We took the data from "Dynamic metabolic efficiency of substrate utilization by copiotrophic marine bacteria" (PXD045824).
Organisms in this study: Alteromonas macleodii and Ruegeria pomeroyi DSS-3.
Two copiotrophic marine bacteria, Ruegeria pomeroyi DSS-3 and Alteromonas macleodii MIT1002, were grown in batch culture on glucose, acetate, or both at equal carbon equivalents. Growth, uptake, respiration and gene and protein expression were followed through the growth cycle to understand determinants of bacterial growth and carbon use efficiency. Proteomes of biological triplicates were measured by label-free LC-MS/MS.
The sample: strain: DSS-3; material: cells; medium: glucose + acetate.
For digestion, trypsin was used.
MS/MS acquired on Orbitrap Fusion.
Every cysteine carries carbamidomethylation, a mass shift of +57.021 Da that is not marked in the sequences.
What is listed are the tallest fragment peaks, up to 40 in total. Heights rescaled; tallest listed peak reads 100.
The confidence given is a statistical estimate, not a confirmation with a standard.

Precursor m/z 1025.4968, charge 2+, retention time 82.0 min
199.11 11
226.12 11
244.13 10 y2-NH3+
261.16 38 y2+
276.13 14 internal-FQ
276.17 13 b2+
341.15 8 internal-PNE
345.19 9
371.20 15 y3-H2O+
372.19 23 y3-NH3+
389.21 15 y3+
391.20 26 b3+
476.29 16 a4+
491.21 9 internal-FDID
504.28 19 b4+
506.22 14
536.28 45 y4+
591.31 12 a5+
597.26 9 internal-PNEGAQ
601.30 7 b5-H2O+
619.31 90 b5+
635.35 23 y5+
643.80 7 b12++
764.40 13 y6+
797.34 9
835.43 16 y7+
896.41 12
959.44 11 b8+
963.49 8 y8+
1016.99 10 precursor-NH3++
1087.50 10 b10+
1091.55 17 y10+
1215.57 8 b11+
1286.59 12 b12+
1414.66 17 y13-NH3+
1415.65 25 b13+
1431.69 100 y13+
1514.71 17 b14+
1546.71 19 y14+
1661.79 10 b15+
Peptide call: KFDIDPNEGAQAEVFQNK [confident]
Modified residues: none; Molecular formula: C90H136N24O31; Precursor error: -0.6 ppm; Intensity explained: 91%; Cleavages seen: 12 of 17; Protein's organism: Ruegeria pomeroyi; Neutral mass: 2048.979 Da